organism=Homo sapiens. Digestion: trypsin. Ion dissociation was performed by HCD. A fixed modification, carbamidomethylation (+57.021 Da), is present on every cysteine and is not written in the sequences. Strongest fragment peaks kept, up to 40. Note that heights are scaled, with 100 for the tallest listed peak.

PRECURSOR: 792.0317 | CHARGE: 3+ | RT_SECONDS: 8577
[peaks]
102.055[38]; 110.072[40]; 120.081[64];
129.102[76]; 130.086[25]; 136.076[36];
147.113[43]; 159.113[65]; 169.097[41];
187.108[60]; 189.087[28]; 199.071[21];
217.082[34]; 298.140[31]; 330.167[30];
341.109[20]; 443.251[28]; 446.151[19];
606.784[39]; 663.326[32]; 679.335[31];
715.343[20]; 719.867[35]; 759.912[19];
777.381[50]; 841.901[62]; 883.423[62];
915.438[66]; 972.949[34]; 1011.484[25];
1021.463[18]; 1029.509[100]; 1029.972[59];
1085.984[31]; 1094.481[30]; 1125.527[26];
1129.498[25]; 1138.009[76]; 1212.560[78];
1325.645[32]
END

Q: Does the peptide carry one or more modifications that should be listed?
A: Negative.

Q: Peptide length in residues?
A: It has 21 residues.

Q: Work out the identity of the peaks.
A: 102.055 imm. E, 120.081 imm. F, 129.102 y1-H2O, 130.086 y1-NH3, 147.113 y1, 159.113 a2, 169.097 b2-H2O, 187.108 b2, 189.087 internal-SE-CO, 199.071 internal-SE-H2O, 217.082 internal-SE, 298.140 b3-H2O, 446.151 internal-SEND, 606.784 y11^2, 663.326 y12^2, 679.335 y6, 719.867 y13^2, 777.381 y14^2, 841.901 y15^2, 883.423 y8, 915.438 y16^2, 972.949 y17^2, 1011.484 y9, 1021.463 y18-NH3^2, 1029.972 y18^2, 1085.984 y19-NH3^2, 1125.527 y10, 1129.498 y20-NH3^2, 1138.009 y20^2, 1212.560 y11, 1325.645 y12

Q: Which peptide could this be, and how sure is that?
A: VSENDFEDLLSNQGFSSRSDK
Reliability: very high

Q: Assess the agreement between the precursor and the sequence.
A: m/z (calc) = 792.0313; error = +0.5 ppm.

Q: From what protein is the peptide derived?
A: Cyclin-G-associated kinase (GAK, O14976), residues 1175 to 1195.

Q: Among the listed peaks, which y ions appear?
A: y1, y6, y8, y9, y10, y11, y12, y13, y14, y15, y16, y17, y18 and y20.

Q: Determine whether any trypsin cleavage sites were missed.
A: 1, on the C-terminal side of R18.